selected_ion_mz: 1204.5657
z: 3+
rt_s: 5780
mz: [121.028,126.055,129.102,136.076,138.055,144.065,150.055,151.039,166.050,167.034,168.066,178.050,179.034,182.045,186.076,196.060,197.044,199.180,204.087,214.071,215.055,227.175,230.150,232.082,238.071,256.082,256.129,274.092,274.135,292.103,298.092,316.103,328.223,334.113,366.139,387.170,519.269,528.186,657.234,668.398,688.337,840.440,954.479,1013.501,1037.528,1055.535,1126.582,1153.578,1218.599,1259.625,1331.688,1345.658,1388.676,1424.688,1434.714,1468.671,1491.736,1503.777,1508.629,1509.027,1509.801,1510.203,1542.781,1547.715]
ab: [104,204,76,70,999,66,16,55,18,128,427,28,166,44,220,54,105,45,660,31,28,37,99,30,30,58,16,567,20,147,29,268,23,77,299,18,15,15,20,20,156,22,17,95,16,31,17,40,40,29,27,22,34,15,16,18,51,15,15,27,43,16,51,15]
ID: TATM(ox)LC(cam)AASGNPDPEITWYKDFLPIDPSASNGR (60%) or other (40%)
Observed mass: 3610.675 Da
Ion assignments: 136.076 immonium Y, 256.129 b3-H2O, 274.135 b3, 688.337 y7, 1013.501 y10, 1126.582 y11, 1153.578 y20^2+, 1259.625 y22^2+, 1388.676 y13

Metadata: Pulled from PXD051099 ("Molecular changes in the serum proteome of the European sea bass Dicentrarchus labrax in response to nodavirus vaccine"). Species sampled: Dicentrarchus labrax. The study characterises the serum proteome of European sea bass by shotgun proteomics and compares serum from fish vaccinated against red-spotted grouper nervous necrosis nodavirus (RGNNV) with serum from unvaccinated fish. Sample conditions: material: blood serum. Enzymatic digestion was performed using trypsin. Run on Orbitrap Exploris 480.